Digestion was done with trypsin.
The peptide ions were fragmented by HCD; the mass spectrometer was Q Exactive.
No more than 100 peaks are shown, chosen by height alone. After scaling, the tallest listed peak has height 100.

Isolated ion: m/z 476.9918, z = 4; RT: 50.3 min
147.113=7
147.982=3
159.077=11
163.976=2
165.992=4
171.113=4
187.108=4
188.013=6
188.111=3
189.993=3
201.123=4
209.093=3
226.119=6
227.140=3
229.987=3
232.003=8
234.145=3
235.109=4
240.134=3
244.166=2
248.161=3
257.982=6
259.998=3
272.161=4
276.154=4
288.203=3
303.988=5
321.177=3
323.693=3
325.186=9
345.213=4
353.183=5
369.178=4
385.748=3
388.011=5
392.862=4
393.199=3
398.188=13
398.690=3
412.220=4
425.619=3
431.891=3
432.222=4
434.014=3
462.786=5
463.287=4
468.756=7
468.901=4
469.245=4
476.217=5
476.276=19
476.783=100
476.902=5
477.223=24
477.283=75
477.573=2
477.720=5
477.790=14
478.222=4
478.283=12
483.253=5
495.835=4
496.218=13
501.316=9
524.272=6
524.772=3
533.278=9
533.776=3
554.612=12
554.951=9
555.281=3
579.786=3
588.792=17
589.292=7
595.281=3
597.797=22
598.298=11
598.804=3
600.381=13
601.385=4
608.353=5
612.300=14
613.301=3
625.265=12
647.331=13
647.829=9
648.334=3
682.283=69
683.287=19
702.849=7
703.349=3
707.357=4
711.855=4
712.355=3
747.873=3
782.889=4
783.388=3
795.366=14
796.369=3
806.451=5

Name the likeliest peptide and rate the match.
DKPAAEVEETKEKESSK - almost certain

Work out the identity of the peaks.
m/z 147.113: y1
m/z 226.119: b2-18
m/z 234.145: y2
m/z 240.134: PAA internal
m/z 321.177: y3
m/z 369.178: PAAE internal
m/z 412.220: b4
m/z 431.891: y11(3+)
m/z 432.222: y11(3+) 13C
m/z 468.756: y8(2+)
m/z 483.253: b5
m/z 524.272: y9-18(2+)
m/z 524.772: y9-18(2+) 13C
m/z 533.278: y9(2+)
m/z 533.776: y9(2+) 13C
m/z 554.612: y15(3+)
m/z 554.951: y15(3+) 13C
m/z 555.281: y15(3+) 13C2
m/z 588.792: y10-18(2+)
m/z 589.292: y10-18(2+) 13C
m/z 595.281: b6-17
m/z 597.797: y10(2+)
m/z 598.298: y10(2+) 13C
m/z 598.804: y10(2+) 13C2
m/z 612.300: b6
m/z 613.301: b6 13C
m/z 647.331: y11(2+)
m/z 647.829: y11(2+) 13C
m/z 648.334: y11(2+) 13C2
m/z 702.849: y12-18(2+)
m/z 703.349: y12-18(2+) 13C
m/z 707.357: y6
m/z 711.855: y12(2+)
m/z 712.355: y12(2+) 13C
m/z 782.889: y14(2+)
m/z 783.388: y14(2+) 13C

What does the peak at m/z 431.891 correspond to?
The ion at m/z 431.891 is y11(3+), corresponding to the last 11 residues (VEETKEKESSK), charge 3+.